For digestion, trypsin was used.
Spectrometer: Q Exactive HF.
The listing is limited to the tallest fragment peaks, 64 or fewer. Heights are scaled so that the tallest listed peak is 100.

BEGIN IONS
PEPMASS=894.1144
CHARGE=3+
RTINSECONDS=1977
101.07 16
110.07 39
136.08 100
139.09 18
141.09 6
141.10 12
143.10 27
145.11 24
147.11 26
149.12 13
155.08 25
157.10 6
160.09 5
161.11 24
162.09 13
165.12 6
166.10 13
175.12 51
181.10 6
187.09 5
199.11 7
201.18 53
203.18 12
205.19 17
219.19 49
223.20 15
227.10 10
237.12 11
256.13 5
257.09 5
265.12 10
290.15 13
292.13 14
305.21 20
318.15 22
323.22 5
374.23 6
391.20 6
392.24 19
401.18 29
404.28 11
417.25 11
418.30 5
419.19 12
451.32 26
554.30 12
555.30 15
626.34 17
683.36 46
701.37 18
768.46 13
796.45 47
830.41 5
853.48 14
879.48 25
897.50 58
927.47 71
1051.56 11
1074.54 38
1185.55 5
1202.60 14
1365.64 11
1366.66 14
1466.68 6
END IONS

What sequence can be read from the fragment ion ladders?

Precursor m/z 894.1144, charge 3+, neutral mass 2679.321 Da.

y series, C-terminal end first, starting from the mass of water plus a proton (19.018):
y1 175.12: +156.10 = R
y3 417.25: +242.13 = a gap, perhaps E + L/I
y4 554.30: +137.05 = H
y5 701.37: +147.07 = F
y6 830.41: +129.04 = E
y7 927.47: +97.06 = P
y8 1074.54: +147.07 = F
y9 1202.60: +128.06 = Q
y10 1365.64: +163.04 = Y
y11 1466.68: +101.04 = T
How far from the last y ion to MH+? 1213.65 = an open gap

The b series goes from the N-terminus, and its starting value is a proton (1.007):
b1 392.24: +391.23 = S with the terminal +304.21
b2 555.30: +163.06 = Y
b3 626.34: +71.04 = A
b4 683.36: +57.02 = G
b5 796.45: +113.09 = L/I
b6 897.50: +101.05 = T
b8 1051.56: +154.06 = a gap, perhaps G + P

Between the cleavages of b 1051.56 and y 1466.68, by the precursor mass: 163.10 = Y

These steps get as far as [+304.2054]-SYAGLT<154.06>YTYQFPEFH<242.13>R, leaving the gaps open. Each L may be isoleucine.

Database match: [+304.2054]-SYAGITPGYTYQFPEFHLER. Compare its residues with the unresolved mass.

The gap of 154.06 is PG, calculated 154.074.
The gap of 242.13 is LE, calculated 242.127.
Peptide mass: 2679.328 Da (calculated).

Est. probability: 0.99
Fragment matches:
175.12,y1 +R
417.25,y3 +LE
554.30,y4 +H
701.37,y5 +F
830.41,y6 +E
927.47,y7 +P
1074.54,y8 +F
1202.60,y9 +Q
1365.64,y10 +Y
1466.68,y11 +T
392.24,b1 +[+304.2054]-S
555.30,b2 +Y
626.34,b3 +A
683.36,b4 +G
796.45,b5 +I
897.50,b6 +T
1051.56,b8 +PG
1185.55,y9-NH3
879.48,b6-H2O
768.46,a5
155.08,internal PG
181.10,internal TP-H2O
199.11,internal TP
227.10,internal PE
237.12,internal YT-CO
256.13,internal TPG
265.12,internal YT
292.13,internal YQ
318.15,internal PGY
419.19,internal TPGY
101.07,imm(Q)
110.07,imm(H)
136.08,imm(Y)